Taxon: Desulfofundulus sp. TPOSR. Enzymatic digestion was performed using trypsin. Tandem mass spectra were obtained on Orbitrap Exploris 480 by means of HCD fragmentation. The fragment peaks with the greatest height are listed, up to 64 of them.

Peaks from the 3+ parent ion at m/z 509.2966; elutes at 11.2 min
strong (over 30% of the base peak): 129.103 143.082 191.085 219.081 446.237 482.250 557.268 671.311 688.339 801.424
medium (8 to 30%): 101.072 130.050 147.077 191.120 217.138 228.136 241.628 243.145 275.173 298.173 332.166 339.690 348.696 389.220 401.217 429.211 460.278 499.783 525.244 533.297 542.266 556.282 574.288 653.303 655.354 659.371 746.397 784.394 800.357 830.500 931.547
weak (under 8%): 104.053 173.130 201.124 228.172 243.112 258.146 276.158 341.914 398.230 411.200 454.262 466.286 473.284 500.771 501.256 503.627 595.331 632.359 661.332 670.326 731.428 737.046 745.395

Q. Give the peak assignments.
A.
276.16	y2
533.30	y4
632.36	y5
731.43	y6
830.50	y7
931.55	y8
482.25	b4
241.63	b4++
595.33	b5
298.17	b5++
348.70	b6++
398.23	b7++
130.05	y1-H2O
258.15	y2-H2O
339.69	b6-H2O++
389.22	b7-H2O++
503.63	parent-NH3+++

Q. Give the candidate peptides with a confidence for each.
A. RTSHITVVVKEKE
Conf.: 99%

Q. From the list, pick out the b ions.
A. b4, b5, b6 and b7.

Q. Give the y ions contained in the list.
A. y2, y4, y5, y6, y7 and y8.